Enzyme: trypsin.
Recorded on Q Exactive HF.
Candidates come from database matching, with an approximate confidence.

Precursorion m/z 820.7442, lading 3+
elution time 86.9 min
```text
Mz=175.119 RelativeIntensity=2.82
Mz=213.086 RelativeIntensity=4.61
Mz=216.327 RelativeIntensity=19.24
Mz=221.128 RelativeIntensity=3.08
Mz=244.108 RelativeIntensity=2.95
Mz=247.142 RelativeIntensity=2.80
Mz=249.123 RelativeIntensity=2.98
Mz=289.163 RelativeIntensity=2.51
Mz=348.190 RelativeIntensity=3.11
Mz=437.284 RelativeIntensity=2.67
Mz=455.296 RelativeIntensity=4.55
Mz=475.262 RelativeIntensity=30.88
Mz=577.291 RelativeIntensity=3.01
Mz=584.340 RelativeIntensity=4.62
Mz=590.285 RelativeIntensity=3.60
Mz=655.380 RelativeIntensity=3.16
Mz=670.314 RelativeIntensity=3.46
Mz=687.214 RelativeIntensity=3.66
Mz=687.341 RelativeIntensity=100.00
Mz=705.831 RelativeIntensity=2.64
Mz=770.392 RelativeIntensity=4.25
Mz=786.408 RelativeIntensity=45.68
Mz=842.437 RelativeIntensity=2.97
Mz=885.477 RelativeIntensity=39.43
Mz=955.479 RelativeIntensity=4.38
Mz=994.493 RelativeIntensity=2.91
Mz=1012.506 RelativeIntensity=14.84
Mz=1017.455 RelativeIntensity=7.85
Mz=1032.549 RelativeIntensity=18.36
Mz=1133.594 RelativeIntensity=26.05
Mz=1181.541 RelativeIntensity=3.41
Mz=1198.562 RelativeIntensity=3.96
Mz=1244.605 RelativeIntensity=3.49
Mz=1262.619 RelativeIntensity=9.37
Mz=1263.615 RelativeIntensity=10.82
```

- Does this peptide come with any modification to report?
  No, none.

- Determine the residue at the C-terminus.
  R, arginine.

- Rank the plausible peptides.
  GAVKVEADANGWETFVVPDSVGGR
Match probability: 99%

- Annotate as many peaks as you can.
  175.119: y1, 289.163: y3, 475.262: y5, 590.285: y6, 687.341: y7, 786.408: y8, 885.477: y9, 1032.549: y10, 1133.594: y11, 1262.619: y12, 455.296: b5, 584.340: b6, 655.380: b7, 770.392: b8, 955.479: b10, 1012.506: b11, 1198.562: b12, 670.314: y7-NH3, 1244.605: y12-H2O, 437.284: b5-H2O, 994.493: b11-H2O, 1181.541: b12-NH3, 705.831: b14-H2O 2+, 213.086: internal PD, 221.128: internal TF-CO, 244.108: internal GW, 247.142: internal FV, 249.123: internal TF, 348.190: internal TFV, 1263.615: y12 13C

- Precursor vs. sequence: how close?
  We calculate m/z 820.7433, so the error is +1.1 ppm.

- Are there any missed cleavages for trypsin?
  1 missed: after K4.

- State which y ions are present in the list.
  y1, y3, y5, y6, y7, y8, y9, y10, y11 and y12.

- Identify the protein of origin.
  Glucose-6-phosphate isomerase (pgi, Q9X670), residues 185 to 208.